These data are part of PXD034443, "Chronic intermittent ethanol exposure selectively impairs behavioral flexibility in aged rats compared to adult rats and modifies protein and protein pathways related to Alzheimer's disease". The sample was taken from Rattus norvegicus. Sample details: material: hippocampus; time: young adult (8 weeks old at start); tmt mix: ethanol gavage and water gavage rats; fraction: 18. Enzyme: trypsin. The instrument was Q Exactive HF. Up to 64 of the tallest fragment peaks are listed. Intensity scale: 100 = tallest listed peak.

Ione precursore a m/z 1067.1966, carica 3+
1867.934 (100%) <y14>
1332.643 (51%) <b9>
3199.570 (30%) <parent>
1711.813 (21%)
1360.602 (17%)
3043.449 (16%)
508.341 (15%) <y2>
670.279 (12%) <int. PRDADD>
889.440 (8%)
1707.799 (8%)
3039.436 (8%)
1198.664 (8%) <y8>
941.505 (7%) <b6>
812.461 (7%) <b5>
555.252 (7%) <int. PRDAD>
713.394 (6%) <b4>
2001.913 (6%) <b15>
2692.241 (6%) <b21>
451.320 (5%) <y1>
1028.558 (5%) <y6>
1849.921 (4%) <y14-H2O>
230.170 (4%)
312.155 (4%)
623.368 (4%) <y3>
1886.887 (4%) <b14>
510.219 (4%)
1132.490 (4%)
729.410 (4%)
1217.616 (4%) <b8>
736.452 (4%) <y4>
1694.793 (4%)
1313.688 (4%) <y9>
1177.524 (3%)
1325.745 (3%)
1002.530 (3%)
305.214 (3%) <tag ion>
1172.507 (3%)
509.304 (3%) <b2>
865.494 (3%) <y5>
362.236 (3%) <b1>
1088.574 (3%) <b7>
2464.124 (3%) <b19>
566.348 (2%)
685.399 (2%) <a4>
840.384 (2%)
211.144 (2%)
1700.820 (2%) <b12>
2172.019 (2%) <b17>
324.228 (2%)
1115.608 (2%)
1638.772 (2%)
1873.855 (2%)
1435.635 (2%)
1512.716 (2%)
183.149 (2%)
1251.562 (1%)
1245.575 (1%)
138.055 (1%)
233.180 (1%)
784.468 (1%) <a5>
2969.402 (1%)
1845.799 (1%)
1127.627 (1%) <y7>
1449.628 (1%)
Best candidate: [TMTpro]-GFGFVEFEDPRDADDAVYELDGK[TMTpro] [very strong]
Modified residues: a TMTpro tag on the N-terminus and a TMTpro tag on K23; Mass error: +1.2 ppm; Matched intensity: 69%; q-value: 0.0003; Residues whose order the peaks leave open: G3-F4, P10-D12, A13-D14